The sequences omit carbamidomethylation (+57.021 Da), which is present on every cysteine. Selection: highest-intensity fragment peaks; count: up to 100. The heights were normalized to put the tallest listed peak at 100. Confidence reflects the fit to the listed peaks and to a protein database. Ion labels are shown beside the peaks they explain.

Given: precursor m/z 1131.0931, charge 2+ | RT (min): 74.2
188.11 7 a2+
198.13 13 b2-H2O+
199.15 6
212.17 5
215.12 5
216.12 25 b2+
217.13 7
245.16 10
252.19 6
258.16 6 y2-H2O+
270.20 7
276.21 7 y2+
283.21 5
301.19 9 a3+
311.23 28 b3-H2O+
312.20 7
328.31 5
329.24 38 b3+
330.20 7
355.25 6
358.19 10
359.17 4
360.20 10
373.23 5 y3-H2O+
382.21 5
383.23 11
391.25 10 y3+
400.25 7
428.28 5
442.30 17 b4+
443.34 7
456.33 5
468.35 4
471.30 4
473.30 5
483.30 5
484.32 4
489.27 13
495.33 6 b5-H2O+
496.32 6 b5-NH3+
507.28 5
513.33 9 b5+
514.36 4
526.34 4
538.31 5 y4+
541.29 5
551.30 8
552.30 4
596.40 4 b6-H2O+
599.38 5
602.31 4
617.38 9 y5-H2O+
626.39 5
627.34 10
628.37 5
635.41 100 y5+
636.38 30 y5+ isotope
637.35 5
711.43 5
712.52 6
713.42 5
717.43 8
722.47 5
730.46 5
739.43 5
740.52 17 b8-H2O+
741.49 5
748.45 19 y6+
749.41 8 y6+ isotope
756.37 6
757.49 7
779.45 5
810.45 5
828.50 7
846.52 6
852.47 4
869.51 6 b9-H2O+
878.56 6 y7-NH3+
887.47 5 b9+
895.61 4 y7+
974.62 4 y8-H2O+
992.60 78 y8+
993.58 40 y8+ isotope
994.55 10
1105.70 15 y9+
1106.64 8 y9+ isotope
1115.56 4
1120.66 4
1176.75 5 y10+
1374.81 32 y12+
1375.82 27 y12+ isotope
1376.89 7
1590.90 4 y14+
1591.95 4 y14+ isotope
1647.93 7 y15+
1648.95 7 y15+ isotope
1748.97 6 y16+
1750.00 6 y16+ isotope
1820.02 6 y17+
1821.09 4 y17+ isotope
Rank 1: NTIIATGSEPTALPFLPFDEK
Assignment confidence: 99%
Other candidates: none in contention
Modified residues: none
Molecular formula: C104H161N23O33
Theoretical neutral mass: 2260.1627 Da
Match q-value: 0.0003
From protein: Dihydrolipoyl dehydrogenase (Q04933)
Protein positions: 148-168
Order taken from the database: N1-T2, S8-E9, P10-T11, E20-K21

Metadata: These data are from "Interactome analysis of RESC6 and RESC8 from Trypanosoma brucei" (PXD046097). The biological material was derived from Trypanosoma brucei. The study asks how the organizer protein RESC14 shapes protein interactions within the RNA editing substrate binding complex in Trypanosoma brucei mitochondria. RESC6 and RESC8 were TurboID-tagged in a RESC14 RNAi background, biotinylated mitochondrial proteins were pulled down with streptavidin, and the parental 29-13 cells served as the negative control. Conditions of this sample: strain: procyclic form 29-13; material: mitochondrial extract; extract: streptavidin pulldown of biotinylated proteins; genotype: RESC6-TurboID, RESC14 RNAi. Digestion was done with trypsin. The mass spectrometer used was Orbitrap Fusion Lumos, with HCD as the fragmentation method. Low-resolution MS/MS; allow 0.5 m/z on fragment masses.